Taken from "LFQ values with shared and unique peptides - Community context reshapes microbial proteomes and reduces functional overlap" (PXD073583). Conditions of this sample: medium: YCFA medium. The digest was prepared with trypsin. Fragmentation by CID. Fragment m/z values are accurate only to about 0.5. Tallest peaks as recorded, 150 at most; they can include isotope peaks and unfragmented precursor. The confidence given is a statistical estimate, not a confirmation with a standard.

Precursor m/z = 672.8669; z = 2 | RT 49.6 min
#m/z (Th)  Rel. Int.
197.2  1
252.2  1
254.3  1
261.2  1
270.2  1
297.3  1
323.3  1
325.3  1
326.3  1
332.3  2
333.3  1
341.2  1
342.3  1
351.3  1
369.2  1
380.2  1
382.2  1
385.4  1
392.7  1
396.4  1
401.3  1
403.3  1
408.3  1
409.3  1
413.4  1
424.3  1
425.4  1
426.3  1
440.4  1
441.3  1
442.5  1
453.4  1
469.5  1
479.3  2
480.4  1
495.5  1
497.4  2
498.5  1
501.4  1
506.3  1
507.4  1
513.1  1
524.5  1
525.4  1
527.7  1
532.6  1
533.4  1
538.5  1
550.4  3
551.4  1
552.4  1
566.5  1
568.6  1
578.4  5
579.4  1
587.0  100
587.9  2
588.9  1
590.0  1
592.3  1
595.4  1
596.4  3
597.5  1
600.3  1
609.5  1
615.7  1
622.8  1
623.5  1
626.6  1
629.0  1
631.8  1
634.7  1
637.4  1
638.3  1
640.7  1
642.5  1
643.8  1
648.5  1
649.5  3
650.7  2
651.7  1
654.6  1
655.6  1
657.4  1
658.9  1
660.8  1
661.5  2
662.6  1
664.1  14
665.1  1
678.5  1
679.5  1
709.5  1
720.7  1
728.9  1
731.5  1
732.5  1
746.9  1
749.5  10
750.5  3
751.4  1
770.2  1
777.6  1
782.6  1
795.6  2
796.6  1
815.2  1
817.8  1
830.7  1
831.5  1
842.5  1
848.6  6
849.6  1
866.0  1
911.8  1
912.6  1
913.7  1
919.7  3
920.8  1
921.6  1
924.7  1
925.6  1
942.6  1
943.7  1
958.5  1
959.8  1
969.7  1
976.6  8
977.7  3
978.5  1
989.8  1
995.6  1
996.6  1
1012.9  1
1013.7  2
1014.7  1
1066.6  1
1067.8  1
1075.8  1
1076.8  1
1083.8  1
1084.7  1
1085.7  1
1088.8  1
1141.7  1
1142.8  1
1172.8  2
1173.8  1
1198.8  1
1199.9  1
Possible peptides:
#1 ATPVGAVAQFAAGGK	confident
Mods: none
Formula: C60H97N17O18
Precursor mass error: -0.4 ppm
Intensity explained: 76%
Bond coverage: 6 of 14
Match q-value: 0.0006
Protein: Pyruvate:ferredoxin oxidoreductase (SAMN02745229_01393, A0A1M5XY24)
Protein positions: 1007-1021
Taxon: Butyrivibrio fibrisolvens
Precursor neutral mass: 1343.719 Da
Order not fixed by the main ion series: A1-T2, P3-V4, A8-Q9, F10-K15
What each peak is: 550.4 y6, 551.4 y6 13C, 578.4 b7-H2O, 579.4 b7-H2O 13C, 587.0 y13(2+), 596.4 b7, 597.5 b7 13C, 649.5 b8-H2O, 650.7 b8-H2O 13C, 664.1 prec-H2O(2+), 749.5 y8, 750.5 y8 13C, 848.6 y9, 849.6 y9 13C, 919.7 y10, 920.8 y10 13C, 976.6 y11, 977.7 y11 13C